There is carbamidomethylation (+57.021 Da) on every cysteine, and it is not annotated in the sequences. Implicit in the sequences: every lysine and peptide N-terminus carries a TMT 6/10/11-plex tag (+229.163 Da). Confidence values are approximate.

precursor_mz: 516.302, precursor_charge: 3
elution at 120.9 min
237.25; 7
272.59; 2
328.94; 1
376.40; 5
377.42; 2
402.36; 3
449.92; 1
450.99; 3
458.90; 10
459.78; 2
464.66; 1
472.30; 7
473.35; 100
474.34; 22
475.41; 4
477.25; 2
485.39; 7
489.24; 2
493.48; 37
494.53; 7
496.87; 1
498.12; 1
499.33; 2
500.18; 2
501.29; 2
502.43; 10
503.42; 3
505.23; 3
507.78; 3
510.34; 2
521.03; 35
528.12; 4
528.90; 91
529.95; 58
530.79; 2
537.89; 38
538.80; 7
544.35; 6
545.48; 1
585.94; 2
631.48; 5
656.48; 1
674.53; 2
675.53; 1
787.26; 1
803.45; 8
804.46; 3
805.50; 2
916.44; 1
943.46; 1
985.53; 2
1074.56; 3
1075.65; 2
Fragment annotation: 473.35 -> y2; 493.48 -> b7-H2O^2+; 502.43 -> b7^2+; 458.90 -> b6^2+; 803.45 -> b5; 237.25 -> y2^2+; 544.35 -> y3; 631.48 -> y4; 376.40 -> y1; 1074.56 -> b8; 402.36 -> b5^2+; 804.46 -> b5 isotope; 585.94 -> y9^2+; 674.53 -> b4; 1075.65 -> b8 isotope; 675.53 -> b4 isotope; 545.48 -> y3 isotope
Putative peptide: M(+15.99)PSLEISAPK 99%
Molecular formula: C63[13C]8H121N13[15N]2O20S; Intensity explained: 39%; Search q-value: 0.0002; Order not fixed by the main ion series: P2-L4

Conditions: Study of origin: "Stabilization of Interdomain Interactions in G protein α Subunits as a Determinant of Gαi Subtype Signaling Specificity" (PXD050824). Source species: Homo sapiens. The digestion used trypsin. The instrument was Orbitrap Fusion, and the fragmentation method was CID. Expect fragment mass errors of up to 0.5 m/z.